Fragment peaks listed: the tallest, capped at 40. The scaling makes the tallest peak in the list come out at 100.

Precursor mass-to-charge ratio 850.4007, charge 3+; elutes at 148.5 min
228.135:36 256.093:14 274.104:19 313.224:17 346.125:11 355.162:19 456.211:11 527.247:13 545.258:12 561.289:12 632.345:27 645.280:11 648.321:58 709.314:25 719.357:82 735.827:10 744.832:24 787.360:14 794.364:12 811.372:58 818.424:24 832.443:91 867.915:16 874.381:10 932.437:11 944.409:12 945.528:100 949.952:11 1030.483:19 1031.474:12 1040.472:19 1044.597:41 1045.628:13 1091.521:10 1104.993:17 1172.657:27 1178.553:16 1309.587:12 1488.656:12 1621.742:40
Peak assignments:
632.345	y5
818.424	y6
1091.521	y9
1178.553	y10
1309.587	y11
1621.742	y14
811.372	y14 2+
867.915	y15 2+
932.437	y16 2+
1040.472	y18 2+
1104.993	y19 2+
228.135	b3
1031.474	y18-H2O 2+
256.093	internal SAD-H2O
274.104	internal SAD
346.125	internal ESE
Potential peptides: {"GLGLESEELPSQMSSADWPEMKK": 0.99}
Theoretical neutral mass: 2548.1825 Da
Error: -0.9 ppm
Intensity explained: 34%
Bond coverage: 11 of 22
Source protein: Alpha-methylacyl-CoA racemase (Amacr, O09174)
Measured neutral mass: 2548.180 Da

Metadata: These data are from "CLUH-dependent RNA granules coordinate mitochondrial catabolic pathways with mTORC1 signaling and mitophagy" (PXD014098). The sample was prepared from Mus musculus. Recorded for this sample: material: primary hepatocytes; genotype: liver-specific Cluh knockout. The protease used was trypsin. Spectra were acquired by HCD fragmentation; the instrument was Q Exactive.